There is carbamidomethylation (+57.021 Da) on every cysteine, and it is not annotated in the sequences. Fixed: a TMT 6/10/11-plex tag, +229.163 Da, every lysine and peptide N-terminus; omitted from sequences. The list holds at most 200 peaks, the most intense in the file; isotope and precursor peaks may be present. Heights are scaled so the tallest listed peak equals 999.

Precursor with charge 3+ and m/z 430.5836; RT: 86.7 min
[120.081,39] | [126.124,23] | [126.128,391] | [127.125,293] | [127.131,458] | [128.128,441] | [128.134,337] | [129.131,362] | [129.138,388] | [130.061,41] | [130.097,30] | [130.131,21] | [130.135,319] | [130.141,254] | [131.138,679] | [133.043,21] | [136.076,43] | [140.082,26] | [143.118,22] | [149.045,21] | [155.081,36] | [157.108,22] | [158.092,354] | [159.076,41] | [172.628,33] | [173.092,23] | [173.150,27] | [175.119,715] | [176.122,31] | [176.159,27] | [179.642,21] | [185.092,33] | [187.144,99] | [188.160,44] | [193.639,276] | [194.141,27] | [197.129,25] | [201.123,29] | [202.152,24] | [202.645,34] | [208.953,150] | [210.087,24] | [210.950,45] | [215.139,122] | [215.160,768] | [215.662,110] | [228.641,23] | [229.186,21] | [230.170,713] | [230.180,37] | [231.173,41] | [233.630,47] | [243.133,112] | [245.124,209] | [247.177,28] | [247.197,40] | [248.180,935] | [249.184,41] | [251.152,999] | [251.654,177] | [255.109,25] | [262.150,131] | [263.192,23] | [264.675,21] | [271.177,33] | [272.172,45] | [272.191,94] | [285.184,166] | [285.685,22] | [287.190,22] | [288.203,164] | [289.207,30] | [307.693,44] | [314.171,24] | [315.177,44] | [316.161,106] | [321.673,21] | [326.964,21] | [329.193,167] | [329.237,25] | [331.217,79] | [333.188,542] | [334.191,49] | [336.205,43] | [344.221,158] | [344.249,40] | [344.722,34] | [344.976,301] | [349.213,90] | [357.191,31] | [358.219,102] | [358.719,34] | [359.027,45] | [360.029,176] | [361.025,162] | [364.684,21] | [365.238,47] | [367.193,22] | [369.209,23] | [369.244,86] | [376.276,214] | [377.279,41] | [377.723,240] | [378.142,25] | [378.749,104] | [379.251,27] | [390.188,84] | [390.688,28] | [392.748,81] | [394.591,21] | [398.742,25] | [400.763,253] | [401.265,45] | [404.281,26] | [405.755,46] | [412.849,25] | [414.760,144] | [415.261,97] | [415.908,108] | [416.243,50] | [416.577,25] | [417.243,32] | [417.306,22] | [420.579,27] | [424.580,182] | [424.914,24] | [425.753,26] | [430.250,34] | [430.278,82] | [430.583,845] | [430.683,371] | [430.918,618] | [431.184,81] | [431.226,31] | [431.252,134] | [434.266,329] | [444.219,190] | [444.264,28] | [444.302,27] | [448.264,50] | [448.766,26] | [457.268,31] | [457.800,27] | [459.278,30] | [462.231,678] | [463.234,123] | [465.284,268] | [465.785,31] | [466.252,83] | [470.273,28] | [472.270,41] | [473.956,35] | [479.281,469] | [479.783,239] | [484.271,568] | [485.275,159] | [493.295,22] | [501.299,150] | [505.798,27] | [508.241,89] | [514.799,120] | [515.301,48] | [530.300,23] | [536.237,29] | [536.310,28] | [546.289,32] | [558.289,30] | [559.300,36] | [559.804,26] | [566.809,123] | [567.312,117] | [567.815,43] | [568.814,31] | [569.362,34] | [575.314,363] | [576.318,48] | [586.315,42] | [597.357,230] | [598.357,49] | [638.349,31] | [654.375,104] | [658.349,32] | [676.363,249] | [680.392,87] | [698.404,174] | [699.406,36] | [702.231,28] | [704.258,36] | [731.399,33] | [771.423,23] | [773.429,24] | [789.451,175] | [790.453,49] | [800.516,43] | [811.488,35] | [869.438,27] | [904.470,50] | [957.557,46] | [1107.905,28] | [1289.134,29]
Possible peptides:
* RDITLEASR [firm, 99%]
PTMs: only the fixed ones; Monoisotopic mass: 1288.7302 Da; Precursor mass error: -1.0 ppm; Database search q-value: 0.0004; Residues whose order the peaks leave open: none
Ion assignments: 251.152 b2++ | 430.583 precursor+++ | 175.119 y1 | 230.170 whole tag | 131.138 reporter | 462.231 y4 | 430.918 precursor+++ M+1 | 484.271 b2-NH3 | 333.188 y3 | 479.281 b6++ | 127.131 reporter | 128.128 reporter | 126.128 reporter | 129.138 reporter | 575.314 y5 | 129.131 reporter | 158.092 y1-NH3 | 128.134 reporter | 130.135 reporter | 127.125 reporter | 193.639 b1++ | 130.141 reporter | 676.363 y6 | 479.783 b6++ M+1 | 597.357 b3-NH3 | 245.124 y2-NH3 | 444.219 y4-H2O | 424.580 precursor-H2O+++ | 251.654 b2++ M+1 | 789.451 y7 | 698.404 b4-NH3 | 485.275 b2-NH3 M+1 | 501.299 b2 | 414.760 b5++ | 431.252 precursor+++ M+2 | 262.150 y2 | 463.234 y4 M+1 | 215.139 int IT | 514.799 b7++ | 243.133 int LE | 316.161 y3-NH3 | 358.219 b4++ | 187.144 int IT-CO | 415.261 b5++ M+1 | 349.213 b4-H2O++ | 904.470 y8 | 334.191 y3 M+1 | 598.357 b3-NH3 M+1 | 790.453 y7 M+1 | 576.318 y5 M+1 | 515.301 b7++ M+1 | 405.755 b5-H2O++ | 957.557 b6 | 315.177 y3-H2O | 307.693 b3++ | 231.173 whole tag M+1 | 159.076 int AS | 699.406 b4-NH3 M+1 | 811.488 b5-NH3 | 358.719 b4++ M+1 | 658.349 y6-H2O | 457.268 int ITLE | 176.122 y1 M+1 | 558.289 y5-NH3 | 470.273 b6-H2O++ | 194.141 b1++ M+1 | 505.798 b7-H2O++ | 197.129 int IT-H2O | 424.914 precursor-H2O+++ M+1 | 314.171 int LEA | 126.124 reporter | 157.108 y1-H2O | 130.131 reporter

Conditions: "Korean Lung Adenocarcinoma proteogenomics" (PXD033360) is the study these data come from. Source species: Homo sapiens. Sample details: material: lung tissue; clinical group: never-smoker lung adenocarcinoma without EGFR or ALK alteration; extract: tryptic peptides, high-pH reversed-phase fraction, global proteome; fraction: 2. Protease used: trypsin. The mass spectrometer used was Q Exactive, with HCD as the fragmentation method.